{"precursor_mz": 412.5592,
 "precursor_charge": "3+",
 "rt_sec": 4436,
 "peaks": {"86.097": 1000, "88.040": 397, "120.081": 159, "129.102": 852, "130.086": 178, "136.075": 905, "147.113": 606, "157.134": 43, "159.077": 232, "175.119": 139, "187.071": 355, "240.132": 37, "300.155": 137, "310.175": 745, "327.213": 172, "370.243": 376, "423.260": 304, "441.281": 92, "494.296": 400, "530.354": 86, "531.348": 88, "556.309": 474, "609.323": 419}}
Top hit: KQLADADALYK
ID confidence: almost certain
Theoretical neutral mass: 1234.6558 Da
Precursor error: +0.0 ppm
Bond coverage: 8 of 10
Taxon: Pseudomonas putida
Interpreted peaks:
86.10: L/I immonium
88.04: D immonium
120.08: b2-H2O^2+
129.10: y1-H2O
130.09: y1-NH3
136.08: Y immonium
147.11: y1
159.08: internal AD-CO
187.07: internal AD
240.13: b2-NH3
300.16: internal LAD
310.18: y2
370.24: b3
423.26: y3
441.28: b4
494.30: y4
556.31: b5
609.32: y5

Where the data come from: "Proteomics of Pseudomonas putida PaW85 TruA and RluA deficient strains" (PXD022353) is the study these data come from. Material from Pseudomonas putida KT2440 was analysed. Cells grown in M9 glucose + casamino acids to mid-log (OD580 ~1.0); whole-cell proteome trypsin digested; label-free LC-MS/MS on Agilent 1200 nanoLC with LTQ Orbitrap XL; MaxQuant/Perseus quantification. The sample: strain: PaW85 (KT2440 isogenic); material: whole cells; genotype: rluA deletion; medium: M9 glucose + casamino acids; time: mid-log phase. The protease used was trypsin. The measurements were made on LTQ Orbitrap XL.